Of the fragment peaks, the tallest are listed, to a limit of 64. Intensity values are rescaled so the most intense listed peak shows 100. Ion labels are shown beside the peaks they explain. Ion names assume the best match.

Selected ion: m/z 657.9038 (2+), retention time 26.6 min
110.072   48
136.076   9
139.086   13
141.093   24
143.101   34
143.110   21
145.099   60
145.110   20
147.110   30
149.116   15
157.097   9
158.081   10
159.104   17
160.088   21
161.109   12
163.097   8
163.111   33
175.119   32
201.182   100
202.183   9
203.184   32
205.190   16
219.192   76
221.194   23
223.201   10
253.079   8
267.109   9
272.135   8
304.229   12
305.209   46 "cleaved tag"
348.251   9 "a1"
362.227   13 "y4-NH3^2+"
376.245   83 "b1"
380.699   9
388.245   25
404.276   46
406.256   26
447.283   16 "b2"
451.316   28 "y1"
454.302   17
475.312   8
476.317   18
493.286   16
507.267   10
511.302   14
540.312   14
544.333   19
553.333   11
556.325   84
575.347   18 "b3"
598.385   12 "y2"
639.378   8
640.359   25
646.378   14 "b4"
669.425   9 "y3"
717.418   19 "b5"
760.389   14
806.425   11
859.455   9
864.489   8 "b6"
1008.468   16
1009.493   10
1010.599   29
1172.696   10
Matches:
  (+304.21)-AAQAAFK(+304.21) [0.99]
Molecular formula: C46[13C]14H99N15[15N]2O15; Mass error: +1.0 ppm; Share of listed intensity explained: 19%; Backbone bonds with an ion: 6 of 6; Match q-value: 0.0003; From protein: Retinal dehydrogenase 1 (C7M84_018792, A0A423SGM7); Species: Penaeus vannamei

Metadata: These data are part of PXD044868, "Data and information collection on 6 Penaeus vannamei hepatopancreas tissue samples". Sample origin: Penaeus vannamei. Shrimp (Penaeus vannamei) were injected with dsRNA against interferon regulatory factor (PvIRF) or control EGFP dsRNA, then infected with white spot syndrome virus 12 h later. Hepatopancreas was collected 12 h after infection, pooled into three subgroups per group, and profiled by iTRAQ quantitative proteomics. Experimental condition: material: hepatopancreas; treatment: white spot syndrome virus infection; time: 12 h post infection. The sample was digested using trypsin. Which instrument? Q Exactive HF.